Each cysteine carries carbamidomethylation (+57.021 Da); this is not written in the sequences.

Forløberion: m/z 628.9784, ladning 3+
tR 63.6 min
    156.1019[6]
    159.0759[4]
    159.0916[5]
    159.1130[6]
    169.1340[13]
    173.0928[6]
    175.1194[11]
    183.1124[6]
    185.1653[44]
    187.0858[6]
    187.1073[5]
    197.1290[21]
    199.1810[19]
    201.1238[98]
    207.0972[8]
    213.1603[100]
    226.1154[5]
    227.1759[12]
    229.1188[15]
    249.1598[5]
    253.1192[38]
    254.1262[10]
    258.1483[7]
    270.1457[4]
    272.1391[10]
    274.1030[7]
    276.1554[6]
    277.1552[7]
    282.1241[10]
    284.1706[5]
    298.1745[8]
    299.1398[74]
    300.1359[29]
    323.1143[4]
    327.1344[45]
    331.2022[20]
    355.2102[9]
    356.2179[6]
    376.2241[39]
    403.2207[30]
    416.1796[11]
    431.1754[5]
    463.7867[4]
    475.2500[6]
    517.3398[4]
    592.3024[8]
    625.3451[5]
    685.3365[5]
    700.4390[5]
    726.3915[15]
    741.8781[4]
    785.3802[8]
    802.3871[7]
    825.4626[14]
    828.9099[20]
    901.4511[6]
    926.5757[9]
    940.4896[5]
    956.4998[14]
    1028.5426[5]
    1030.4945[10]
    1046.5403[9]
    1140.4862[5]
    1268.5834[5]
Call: DISSLADHGIDEDKIEK
Estimated confidence: 99%
PTMs: none; Molecular formula: C79H129N21O32; Monoisotopic mass: 1883.9113 Da; Bonds covered: 7 of 16; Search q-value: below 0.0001; Residues whose order the peaks leave open: D1-I2, A6-D7, G9-D13, K14-I15, E16-K17
Annotation: 201.1238: a2 | 828.9099: y15++ | 229.1188: b2 | 1046.5403: y9 | 592.3024: y10++ | 258.1483: y2-H2O | 276.1554: y2 | 685.3365: y12++ | 517.3398: y4 | 741.8781: y13++

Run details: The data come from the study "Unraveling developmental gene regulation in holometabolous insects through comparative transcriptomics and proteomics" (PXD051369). The sample was taken from Bombyx mori. The sample: material: whole animal; time: pupa, day 3 post-pupation; stage: pupa. Proteolysis: trypsin. The measurements used Orbitrap Exploris 480 as the mass spectrometer and HCD for fragmentation.